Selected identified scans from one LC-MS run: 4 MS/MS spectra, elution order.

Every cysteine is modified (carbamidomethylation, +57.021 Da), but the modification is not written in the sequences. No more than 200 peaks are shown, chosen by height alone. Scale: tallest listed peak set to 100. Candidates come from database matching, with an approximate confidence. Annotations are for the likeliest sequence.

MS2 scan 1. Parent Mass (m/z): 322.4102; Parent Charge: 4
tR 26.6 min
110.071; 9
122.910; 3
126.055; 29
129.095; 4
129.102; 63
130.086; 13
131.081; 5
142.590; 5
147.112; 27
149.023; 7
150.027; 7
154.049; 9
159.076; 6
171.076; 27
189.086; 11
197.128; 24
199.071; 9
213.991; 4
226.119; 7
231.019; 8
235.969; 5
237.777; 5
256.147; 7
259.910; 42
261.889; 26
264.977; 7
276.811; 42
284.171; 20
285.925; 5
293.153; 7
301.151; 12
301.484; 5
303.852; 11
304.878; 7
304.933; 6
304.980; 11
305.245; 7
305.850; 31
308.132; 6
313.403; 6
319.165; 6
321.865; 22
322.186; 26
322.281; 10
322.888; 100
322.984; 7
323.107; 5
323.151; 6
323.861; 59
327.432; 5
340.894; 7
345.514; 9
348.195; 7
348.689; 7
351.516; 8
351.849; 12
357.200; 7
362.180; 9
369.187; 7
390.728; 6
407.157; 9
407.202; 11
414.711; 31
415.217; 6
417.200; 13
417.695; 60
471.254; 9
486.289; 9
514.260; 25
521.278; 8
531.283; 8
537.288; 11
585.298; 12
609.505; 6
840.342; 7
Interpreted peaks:
147.112 → y1+ +K
284.171 → y2+ +H
142.590 → y2++
514.260 → y4+ +TE
585.298 → y5+ +A
293.153 → y5++
357.200 → y6++ +K
414.711 → y7++ +D
276.811 → y7+++
471.254 → y8++ +I
129.102 → y1-H2O+
130.086 → y1-NH3+
348.195 → y6-H2O++
348.689 → y6-NH3++
199.071 → b2-H2O+
189.086 → a2+
110.071 → imm. H
415.217 → y7++ iso1
First choice: ESEIDKATEHK (firm)
Modifications: none; Bond coverage: 7 of 10; From protein: Oxysterol-binding protein-related protein 11 (OSBPL11, Q9BXB4); Location: 687-697

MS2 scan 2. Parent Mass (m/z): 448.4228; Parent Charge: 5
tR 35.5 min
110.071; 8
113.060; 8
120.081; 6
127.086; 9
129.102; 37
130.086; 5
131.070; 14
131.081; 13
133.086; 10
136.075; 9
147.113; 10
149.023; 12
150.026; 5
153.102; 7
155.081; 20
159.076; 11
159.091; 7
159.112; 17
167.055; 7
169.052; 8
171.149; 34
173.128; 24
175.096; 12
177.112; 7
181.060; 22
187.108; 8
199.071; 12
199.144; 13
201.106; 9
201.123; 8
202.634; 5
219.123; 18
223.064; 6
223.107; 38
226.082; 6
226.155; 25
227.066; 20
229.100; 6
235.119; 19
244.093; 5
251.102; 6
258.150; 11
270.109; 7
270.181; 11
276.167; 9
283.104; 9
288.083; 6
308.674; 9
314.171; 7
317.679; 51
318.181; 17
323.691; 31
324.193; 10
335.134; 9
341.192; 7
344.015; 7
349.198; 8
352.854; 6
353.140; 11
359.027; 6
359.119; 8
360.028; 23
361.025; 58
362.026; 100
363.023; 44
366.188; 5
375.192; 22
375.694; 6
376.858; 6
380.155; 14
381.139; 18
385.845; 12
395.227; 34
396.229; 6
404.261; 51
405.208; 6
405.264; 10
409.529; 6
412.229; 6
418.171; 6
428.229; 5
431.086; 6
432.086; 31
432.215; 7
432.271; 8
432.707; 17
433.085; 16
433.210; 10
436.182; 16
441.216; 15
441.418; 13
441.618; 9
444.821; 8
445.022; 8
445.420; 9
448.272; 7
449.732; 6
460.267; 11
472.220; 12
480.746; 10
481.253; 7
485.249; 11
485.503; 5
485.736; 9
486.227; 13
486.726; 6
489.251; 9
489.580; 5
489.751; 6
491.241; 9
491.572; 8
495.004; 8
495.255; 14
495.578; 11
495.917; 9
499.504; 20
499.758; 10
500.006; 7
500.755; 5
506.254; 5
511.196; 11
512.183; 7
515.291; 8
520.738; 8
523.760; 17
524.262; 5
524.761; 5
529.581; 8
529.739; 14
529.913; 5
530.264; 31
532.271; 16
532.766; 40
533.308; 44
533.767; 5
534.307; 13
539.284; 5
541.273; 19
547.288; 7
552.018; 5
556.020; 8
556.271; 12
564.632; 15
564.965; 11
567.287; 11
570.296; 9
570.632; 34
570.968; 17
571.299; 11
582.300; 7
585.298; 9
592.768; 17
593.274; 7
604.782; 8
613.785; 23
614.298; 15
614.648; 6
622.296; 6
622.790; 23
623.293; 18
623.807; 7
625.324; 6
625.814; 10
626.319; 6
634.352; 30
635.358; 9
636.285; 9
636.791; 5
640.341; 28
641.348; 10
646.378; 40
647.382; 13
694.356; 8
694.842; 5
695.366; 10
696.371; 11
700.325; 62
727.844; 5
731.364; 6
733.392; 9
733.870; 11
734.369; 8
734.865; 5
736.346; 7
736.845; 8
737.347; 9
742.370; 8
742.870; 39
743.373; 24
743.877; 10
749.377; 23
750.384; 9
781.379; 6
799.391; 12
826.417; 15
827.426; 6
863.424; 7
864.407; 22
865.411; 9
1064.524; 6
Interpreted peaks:
147.113 → y1+ +K
404.261 → y3+ +TR
202.634 → y3++
533.308 → y4+ +E
634.352 → y5+ +T
317.679 → y5++
749.377 → y6+ +D
375.192 → y6++
864.407 → y7+ +N(+0.98)
432.707 → y7++
489.251 → y8++ +L
1064.524 → y9+ +S
532.766 → y9++
582.300 → y10++ +V
625.814 → y11++ +S
742.870 → y13++ +PH
495.578 → y13+++
570.632 → y15+++ +PK
244.093 → b2+ +QD
129.102 → y1-H2O+
130.086 → y1-NH3+
515.291 → y4-H2O+
258.150 → y4-H2O++
308.674 → y5-H2O++
731.364 → y6-H2O+
366.188 → y6-H2O++
523.760 → y9-H2O++
733.870 → y13-H2O++
226.082 → b2-H2O+
227.066 → b2-NH3+
283.104 → b3-H2O+
380.155 → b4-H2O+
381.139 → b4-NH3+
511.196 → b5-H2O+
512.183 → b5-NH3+
736.346 → b7-H2O+
485.736 → b9-H2O++
486.227 → b9-NH3++
529.739 → b10-NH3++
622.296 → b12-H2O++
622.790 → b12-NH3++
736.845 → b14-NH3++
444.821 → precursor-H2O^5
445.022 → precursor-NH3^5
270.109 → DGP internal
460.267 → PKPH internal
110.071 → imm. H
318.181 → y5++ iso1
375.694 → y6++ iso1
405.264 → y3+ iso1
433.210 → y7++ iso1
486.726 → b9-NH3++ iso1
489.751 → y8++ iso1
495.917 → y13+++ iso1
524.262 → y9-H2O++ iso1
524.761 → y9-H2O++ iso2
534.307 → y4+ iso1
570.968 → y15+++ iso1
571.299 → y15+++ iso2
623.293 → b12-NH3++ iso1
626.319 → y11++ iso1
635.358 → y5+ iso1
734.369 → y13-H2O++ iso1
734.865 → y13-H2O++ iso2
737.347 → b14-NH3++ iso1
743.373 → y13++ iso1
743.877 → y13++ iso2
750.384 → y6+ iso1
865.411 → y7+ iso1
First choice: QDGPMPKPHSVSLN(+0.98)DTETRK (firm)
Modifications: deamidation on N14; Bond coverage: 13 of 19; From protein: Vesicle-associated membrane protein-associated protein A (VAPA, Q9P0L0); Location: 155-174

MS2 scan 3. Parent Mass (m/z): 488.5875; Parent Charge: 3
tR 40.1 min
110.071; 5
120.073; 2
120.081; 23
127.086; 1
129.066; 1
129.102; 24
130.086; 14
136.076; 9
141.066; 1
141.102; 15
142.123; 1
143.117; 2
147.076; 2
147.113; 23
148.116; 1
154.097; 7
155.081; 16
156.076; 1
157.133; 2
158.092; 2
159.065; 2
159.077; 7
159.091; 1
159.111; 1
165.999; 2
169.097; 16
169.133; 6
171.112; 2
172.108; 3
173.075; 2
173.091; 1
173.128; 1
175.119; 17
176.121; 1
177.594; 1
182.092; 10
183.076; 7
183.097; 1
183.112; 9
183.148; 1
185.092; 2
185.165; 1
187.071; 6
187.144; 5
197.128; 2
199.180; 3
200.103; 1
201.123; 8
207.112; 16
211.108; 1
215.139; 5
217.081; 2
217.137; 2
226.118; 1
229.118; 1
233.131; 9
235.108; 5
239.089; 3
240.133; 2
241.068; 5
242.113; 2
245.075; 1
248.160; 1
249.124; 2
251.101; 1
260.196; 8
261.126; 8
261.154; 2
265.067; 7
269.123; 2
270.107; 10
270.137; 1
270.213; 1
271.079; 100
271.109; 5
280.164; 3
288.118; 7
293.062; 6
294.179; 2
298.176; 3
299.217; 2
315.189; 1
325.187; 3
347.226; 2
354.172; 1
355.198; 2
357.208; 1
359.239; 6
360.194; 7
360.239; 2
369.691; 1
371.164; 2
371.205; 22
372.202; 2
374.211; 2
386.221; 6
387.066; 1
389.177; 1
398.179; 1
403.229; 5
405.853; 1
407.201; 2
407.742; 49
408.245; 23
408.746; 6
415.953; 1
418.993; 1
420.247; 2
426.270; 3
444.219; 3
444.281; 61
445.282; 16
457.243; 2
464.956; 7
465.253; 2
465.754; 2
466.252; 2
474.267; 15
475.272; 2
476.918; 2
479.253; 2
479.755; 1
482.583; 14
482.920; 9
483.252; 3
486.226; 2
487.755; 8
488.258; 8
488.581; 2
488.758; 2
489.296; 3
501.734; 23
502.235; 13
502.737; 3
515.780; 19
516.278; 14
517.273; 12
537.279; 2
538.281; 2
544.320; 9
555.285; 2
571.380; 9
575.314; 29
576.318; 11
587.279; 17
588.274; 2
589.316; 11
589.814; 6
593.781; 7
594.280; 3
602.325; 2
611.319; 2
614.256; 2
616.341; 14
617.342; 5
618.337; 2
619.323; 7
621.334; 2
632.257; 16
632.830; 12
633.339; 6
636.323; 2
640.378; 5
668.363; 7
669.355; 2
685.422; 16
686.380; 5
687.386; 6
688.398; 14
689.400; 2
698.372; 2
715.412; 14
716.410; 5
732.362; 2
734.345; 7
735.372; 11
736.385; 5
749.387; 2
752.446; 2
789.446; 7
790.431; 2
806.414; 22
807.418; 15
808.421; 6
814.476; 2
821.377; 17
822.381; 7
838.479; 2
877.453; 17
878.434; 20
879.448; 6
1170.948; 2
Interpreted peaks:
147.113 → y1+ +K
260.196 → y2+ +L
347.226 → y3+ +S
444.281 → y4+ +P
715.412 → y6+ +RD
814.476 → y7+ +V
407.742 → y7++
465.253 → y8++ +D
515.780 → y9++ +T
589.316 → y10++ +F
632.830 → y11++ +S
200.103 → b2+ +QA
129.102 → y1-H2O+
130.086 → y1-NH3+
426.270 → y4-H2O+
182.092 → b2-H2O+
183.076 → b2-NH3+
269.123 → b3-H2O+
270.107 → b3-NH3+
444.219 → b8-H2O++
501.734 → b9-H2O++
593.781 → b11-H2O++
172.108 → a2+
482.583 → precursor-H2O+++
280.164 → PSL-H2O internal
298.176 → PSL internal
371.205 → DVR internal
486.226 → DVRD internal
120.081 → imm. F
148.116 → y1+ iso1
183.097 → b2-H2O+ iso1
408.245 → y7++ iso1
408.746 → y7++ iso2
445.282 → y4+ iso1
465.754 → y8++ iso1
466.252 → y8++ iso2
482.920 → precursor-H2O+++ iso1
483.252 → precursor-H2O+++ iso2
502.235 → b9-H2O++ iso1
502.737 → b9-H2O++ iso2
516.278 → y9++ iso1
589.814 → y10++ iso1
594.280 → b11-H2O++ iso1
716.410 → y6+ iso1
First choice: QASFTDVRDPSLK (firm)
Modifications: none; Bond coverage: 10 of 12; From protein: Intermembrane lipid transfer protein VPS13A (VPS13A, Q96RL7); Location: 1414-1426

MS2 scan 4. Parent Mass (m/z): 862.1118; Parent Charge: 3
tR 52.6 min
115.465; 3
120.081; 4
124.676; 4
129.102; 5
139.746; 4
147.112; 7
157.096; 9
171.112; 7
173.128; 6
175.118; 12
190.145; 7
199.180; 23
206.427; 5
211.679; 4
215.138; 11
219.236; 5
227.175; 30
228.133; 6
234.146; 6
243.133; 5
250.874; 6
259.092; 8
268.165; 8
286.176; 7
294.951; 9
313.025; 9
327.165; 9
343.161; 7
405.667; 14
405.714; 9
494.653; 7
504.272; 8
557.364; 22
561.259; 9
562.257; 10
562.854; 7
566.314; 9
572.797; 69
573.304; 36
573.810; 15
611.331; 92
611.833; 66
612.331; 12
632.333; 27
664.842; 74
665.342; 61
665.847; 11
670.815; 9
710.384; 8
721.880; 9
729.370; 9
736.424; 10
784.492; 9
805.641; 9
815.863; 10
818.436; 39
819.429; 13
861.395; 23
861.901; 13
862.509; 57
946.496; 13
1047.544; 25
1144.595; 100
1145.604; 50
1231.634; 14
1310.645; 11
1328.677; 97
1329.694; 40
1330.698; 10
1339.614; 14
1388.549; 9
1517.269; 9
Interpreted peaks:
175.118 → y1+ +R
504.272 → y4+ +ETV
632.333 → y5+ +Q
818.436 → y7+ +SV
946.496 → y8+ +Q
1047.544 → y9+ +T
1144.595 → y10+ +P
572.797 → y10++
1231.634 → y11+ +S
1328.677 → y12+ +P
664.842 → y12++
227.175 → b2+ +IL
566.314 → b5-NH3+
736.424 → b7-NH3+
199.180 → a2+
171.112 → LG internal
215.138 → LE-CO internal
228.133 → NL internal
243.133 → LE internal
327.165 → PTQ internal
573.304 → y10++ iso1
573.810 → y10++ iso2
665.342 → y12++ iso1
665.847 → y12++ iso2
1145.604 → y10+ iso1
First choice: ILLENLGEASSQPSPTQSVQETVR via the M+1 peak (good)
Modifications: none; Bond coverage: 10 of 23; From protein: Intermembrane lipid transfer protein VPS13C (VPS13C, Q709C8); Location: 1881-1904

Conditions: The sample originates from Homo sapiens. The sample was digested using trypsin. Fragmentation mode: HCD.